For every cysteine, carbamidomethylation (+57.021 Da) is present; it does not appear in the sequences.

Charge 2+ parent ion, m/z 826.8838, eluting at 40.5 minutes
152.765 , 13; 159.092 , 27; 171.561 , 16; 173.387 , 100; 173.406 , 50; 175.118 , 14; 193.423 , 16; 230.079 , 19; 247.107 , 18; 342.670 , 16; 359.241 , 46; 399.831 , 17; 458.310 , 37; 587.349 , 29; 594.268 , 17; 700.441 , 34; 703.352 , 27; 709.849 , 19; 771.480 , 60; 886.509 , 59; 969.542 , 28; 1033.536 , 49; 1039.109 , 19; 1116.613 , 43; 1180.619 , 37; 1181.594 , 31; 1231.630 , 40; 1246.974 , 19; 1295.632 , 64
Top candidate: DNQDFM(+15.99)DALEVIAR
P(correct): 99%
Formula: C69H109N19O26S
Precursor neutral mass: 1651.753 Da
Stretches of unproven order: D1-N2, I12-A13
Peak annotations:
1295.632 → y11
771.480 → y7
886.509 → y8
1033.536 → y9
359.241 → y3
1116.613 → y10-CH4SO
1231.630 → y11-CH4SO
458.310 → y4
1180.619 → y10
700.441 → y6
587.349 → y5
969.542 → y9-CH4SO
703.352 → y12-H2O(2+)
230.079 → b2
175.118 → y1

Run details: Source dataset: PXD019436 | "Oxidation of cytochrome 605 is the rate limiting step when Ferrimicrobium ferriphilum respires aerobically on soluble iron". The sample derives from Ferrimicrobium acidiphilum DSM 19497. Sample details: run type: fraction series; strain: DSM 19497; material: cells; fraction: basic reverse phase fraction 09. Cleaved with trypsin. The spectra come from Orbitrap Fusion, and fragmentation was by HCD.